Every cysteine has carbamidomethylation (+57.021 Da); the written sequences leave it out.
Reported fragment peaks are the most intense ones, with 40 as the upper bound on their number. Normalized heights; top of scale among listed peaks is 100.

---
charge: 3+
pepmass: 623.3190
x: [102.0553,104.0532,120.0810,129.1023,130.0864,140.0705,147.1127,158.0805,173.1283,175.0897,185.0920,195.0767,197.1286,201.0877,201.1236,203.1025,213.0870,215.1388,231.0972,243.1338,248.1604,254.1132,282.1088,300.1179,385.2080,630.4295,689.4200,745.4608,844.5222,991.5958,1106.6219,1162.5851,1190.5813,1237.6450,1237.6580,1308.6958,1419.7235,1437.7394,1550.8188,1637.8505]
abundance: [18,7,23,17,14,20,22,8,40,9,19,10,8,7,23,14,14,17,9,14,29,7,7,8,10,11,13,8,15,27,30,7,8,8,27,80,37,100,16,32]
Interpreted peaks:
147.1127  y1
248.1604  y2
630.4295  y5
745.4608  y6
844.5222  y7
991.5958  y8
1106.6219  y9
1237.6580  y10
1308.6958  y11
1437.7394  y12
1550.8188  y13
1637.8505  y14
231.0972  b2
129.1023  y1-H2O
130.0864  y1-NH3
1419.7235  y12-H2O
213.0870  b2-H2O
300.1179  b3-H2O
102.0553  a1
203.1025  a2
173.1283  int SL-CO
197.1286  int LT-H2O
201.0877  int EA
201.1236  int SL
215.1388  int LT
243.1338  int LE
104.0532  imm M
120.0810  imm F
Sequence: ETSLEAMDFVDRLLTK
ID confidence: 99%
Calculated mass: 1866.9397 Da
Mass error: -2.4 ppm
Residues the ladder does not order: E1-T2, R12-L14

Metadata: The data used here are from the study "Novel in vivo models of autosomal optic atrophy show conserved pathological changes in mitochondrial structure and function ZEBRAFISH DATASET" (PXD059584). The sample is from Danio rerio. Sample details: material: larval heads. Digest: trypsin. The data come from Q Exactive. Multiply charged fragments may be listed at their singly charged m/z, since the data were charge-deconvoluted.